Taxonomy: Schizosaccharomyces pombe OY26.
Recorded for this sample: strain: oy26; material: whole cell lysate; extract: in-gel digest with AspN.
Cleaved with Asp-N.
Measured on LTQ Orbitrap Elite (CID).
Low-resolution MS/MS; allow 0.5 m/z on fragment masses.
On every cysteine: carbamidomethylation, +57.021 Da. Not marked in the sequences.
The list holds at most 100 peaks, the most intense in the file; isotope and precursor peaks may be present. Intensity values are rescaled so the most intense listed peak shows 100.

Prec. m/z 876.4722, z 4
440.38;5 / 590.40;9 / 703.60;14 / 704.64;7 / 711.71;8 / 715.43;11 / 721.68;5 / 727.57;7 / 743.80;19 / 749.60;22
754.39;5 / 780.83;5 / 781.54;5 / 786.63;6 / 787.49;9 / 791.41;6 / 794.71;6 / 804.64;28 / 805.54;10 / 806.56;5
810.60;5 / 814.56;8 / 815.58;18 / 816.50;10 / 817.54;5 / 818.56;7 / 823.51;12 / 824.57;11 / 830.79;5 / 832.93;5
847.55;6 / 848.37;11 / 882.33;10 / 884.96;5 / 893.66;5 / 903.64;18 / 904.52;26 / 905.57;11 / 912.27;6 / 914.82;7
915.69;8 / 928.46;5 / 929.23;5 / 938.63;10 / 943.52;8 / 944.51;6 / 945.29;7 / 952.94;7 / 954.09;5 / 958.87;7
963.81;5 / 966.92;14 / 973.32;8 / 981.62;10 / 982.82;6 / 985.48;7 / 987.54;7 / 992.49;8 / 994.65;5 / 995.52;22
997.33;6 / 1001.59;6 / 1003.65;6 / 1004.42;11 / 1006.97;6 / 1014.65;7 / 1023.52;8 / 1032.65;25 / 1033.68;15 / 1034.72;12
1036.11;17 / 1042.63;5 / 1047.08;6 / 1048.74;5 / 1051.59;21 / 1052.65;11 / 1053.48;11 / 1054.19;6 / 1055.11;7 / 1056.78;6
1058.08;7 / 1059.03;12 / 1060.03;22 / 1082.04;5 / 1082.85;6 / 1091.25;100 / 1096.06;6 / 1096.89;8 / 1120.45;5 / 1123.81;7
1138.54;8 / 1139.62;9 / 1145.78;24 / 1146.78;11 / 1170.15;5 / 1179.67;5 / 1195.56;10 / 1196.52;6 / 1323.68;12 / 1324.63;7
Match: DEERTCIFSGKPNIDILKQIIEVTLSREKA (prob. 99%)
Modified residues: only the fixed ones
Elemental formula: C152H256N42O50S
Precursor mass error: +2.7 ppm
Bonds covered: 15 of 29
Measured neutral mass: 3501.860 Da
Explained peaks:
590.40: y5
703.60: y6
704.64: y6 M+1
791.41: b6
804.64: y7
805.54: y7 M+1
882.33: b15(2+)
903.64: y8
904.52: b7
905.57: b7 M+1
938.63: b16(2+)
1014.65: y9-18
1032.65: y9
1033.68: y9 M+1
1051.59: b8
1052.65: b8 M+1
1059.03: b18(2+)
1138.54: b9
1145.78: y10
1146.78: y10 M+1
1195.56: b10
1196.52: b10 M+1
1323.68: b11
1324.63: b11 M+1